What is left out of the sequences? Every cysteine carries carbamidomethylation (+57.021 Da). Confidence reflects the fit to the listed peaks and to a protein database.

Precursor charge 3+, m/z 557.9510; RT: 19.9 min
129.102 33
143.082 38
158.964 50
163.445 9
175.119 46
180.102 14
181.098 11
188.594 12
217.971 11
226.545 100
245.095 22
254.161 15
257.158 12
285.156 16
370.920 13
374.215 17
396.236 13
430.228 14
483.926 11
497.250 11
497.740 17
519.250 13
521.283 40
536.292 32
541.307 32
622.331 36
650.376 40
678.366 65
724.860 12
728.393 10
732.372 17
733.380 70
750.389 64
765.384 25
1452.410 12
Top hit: AAPRPGQPM(ox)QTFGAAR (prob. 99%)
Modifications: oxidation on M9
Formula: C71H114N24O21S
Theoretical neutral mass: 1670.8311 Da
Mass error: +0.0 ppm
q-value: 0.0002
Neutral mass: 1670.831 Da
Order not shown by the fragments: P3-R4, P5-Q7, P8-M9, G13-A15
Fragment matches: 175.12 [y1 +R], 374.22 [y4 +GAA], 521.28 [y5 +F], 622.33 [y6 +T], 750.39 [y7 +Q], 497.74 [y9^2 +PM(ox)], 765.38 [y14^2], 143.08 [b2 +AA], 396.24 [b4 +PR], 678.37 [b7 +PGQ], 732.37 [y7-18], 650.38 [a7], 536.29 [int. PRPGQ]

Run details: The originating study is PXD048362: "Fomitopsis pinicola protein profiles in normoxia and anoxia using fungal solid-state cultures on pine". The sample under study is from Fomitopsis pinicola. Proteins were proteolysed with trypsin. These spectra were measured on Orbitrap Exploris 480.